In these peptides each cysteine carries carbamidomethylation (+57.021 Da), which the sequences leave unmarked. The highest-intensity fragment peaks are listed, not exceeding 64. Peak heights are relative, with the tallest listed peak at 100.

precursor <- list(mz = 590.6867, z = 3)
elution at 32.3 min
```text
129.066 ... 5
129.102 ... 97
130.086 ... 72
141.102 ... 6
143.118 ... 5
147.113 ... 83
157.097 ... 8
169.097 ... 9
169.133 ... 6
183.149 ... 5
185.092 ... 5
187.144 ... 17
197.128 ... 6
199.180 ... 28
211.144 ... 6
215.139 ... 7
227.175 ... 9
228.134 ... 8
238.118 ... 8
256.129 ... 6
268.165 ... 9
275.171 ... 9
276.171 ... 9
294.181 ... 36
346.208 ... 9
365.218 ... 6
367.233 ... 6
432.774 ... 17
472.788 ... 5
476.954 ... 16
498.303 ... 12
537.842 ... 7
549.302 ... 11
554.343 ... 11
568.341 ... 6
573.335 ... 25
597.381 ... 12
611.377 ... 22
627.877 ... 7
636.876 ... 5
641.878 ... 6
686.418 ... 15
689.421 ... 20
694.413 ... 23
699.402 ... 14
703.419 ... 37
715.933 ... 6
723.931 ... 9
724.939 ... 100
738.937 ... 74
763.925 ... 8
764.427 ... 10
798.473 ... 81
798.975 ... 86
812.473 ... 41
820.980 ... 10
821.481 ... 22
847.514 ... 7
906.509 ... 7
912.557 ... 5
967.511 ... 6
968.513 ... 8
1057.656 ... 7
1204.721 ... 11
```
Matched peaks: y1 147.113, y2 294.181, y3 365.218, y5 549.302, y8 906.509, y11^2+ 636.876, y12^3+ 476.954, b2 227.175, b4 498.303, b7^2+ 432.774, b9^2+ 537.842, b10^2+ 611.377, b12^2+ 703.419, b13^2+ 738.937, b14^2+ 812.473, y1-H2O 129.102, y1-NH3 130.086, y2-H2O 276.171, y11-H2O^2+ 627.877, y13-NH3^2+ 763.925, b6-NH3^2+ 346.208, b7-NH3 847.514, b8-NH3^2+ 472.788, b9-NH3 1057.656, b10-NH3 1204.721, b12-H2O^2+ 694.413, a2 199.180, int. PI-CO 183.149, int. PS 185.092, int. PI 211.144, int. PSA-H2O 238.118, int. PSA 256.129, y13-NH3^2+ M+1 764.427
Ranking:
1. LIDRPIRPLFPSAFK | near certain
Modified residues: none | Theoretical neutral mass: 1769.0352 Da | Precursor error: +1.7 ppm | Matched intensity: 57% | Backbone bonds with an ion: 9 of 14 | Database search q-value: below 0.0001 | Protein match: Polyribonucleotide nucleotidyltransferase (pnp, B6ENE6) | Protein positions: 95-109 | Observed mass: 1769.038 Da | Stretches of unproven order: P5-R7, P8-L9, P11-S12
Apparently also in the isolation window: GVKLEGQGAQILGAVAGAK/3 at m/z 589.68, with b2 157.097, y3 275.171, y7 573.335, y8 686.418, b10 968.513

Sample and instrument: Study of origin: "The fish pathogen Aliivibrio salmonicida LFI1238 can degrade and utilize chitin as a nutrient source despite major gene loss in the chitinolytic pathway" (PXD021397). This one is from Aliivibrio salmonicida LFI1238. Sample details: strain: LFI1238; medium: minimal medium with 1% beta-chitin as sole carbon source; time: mid-exponential phase. Digestion enzyme: trypsin. Recorded with HCD fragmentation (instrument: Q Exactive).